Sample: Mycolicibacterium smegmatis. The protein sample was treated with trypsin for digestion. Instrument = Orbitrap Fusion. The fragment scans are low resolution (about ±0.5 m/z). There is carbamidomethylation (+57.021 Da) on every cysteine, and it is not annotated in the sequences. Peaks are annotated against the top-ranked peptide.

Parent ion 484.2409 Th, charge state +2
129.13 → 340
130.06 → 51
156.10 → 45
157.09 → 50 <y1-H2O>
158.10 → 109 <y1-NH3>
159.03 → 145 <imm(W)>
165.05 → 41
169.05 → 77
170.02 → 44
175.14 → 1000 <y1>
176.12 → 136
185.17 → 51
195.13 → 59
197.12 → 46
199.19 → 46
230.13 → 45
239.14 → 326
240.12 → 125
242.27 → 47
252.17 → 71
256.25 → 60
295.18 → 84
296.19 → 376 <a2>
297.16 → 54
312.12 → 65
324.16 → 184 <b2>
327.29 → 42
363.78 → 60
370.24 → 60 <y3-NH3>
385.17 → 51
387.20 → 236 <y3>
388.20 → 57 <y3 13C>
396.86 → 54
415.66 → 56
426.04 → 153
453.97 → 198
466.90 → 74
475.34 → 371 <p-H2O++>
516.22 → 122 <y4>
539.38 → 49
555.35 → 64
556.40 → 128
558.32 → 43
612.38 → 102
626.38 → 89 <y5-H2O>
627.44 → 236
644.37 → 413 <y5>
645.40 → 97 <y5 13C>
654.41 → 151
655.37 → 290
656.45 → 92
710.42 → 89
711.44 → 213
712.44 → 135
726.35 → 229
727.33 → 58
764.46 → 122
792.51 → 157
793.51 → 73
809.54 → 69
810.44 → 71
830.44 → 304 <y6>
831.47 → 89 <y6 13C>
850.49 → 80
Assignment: HWKEPDR 0.99
Modifications: none | Monoisotopic mass: 966.4672 Da | Share of listed intensity explained: 43% | Bonds covered: 5 of 6 | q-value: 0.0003 | Protein: Trehalase (MSMEG_4535, A0R0W9) | Species: Mycolicibacterium smegmatis | Observed mass: 966.467 Da | Stretches of unproven order: P5-D6